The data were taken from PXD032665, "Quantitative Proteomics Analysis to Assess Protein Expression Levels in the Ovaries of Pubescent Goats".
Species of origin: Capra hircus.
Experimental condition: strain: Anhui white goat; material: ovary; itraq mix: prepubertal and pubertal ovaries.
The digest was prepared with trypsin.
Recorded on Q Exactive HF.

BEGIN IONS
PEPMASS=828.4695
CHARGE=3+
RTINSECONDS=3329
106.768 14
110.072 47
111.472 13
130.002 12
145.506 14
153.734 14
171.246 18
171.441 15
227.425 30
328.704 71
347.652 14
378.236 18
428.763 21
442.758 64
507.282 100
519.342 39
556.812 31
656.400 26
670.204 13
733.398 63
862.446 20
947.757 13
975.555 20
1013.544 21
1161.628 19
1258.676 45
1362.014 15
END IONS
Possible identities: {"[iTRAQ8plex]-TLHVEEVIPSVIEPSFGLGR": "90%"}
PTMs: an iTRAQ 8-plex tag on the N-terminus
Formula: C106[13C]7H183N28[15N]O33
Calculated monoisotopic mass: 2482.3738 Da
Precursor error: +5.2 ppm
Matched intensity: 71%
Backbone bonds with an ion: 10 of 19
Protein: Glycine--tRNA ligase (GARS1, A0A452EXW8)
Species: Capra hircus
Neutral mass: 2482.387 Da
What each peak is: 507.282: b6++; 328.704: b3++; 442.758: b5++; 733.398: y7+; 110.072: Imm-H; 1258.676: y12+; 519.342: b2+; 556.812: b7++; 656.400: b3+; 1013.544: b6+; 862.446: y8+; 1161.628: y11+; 378.236: b4++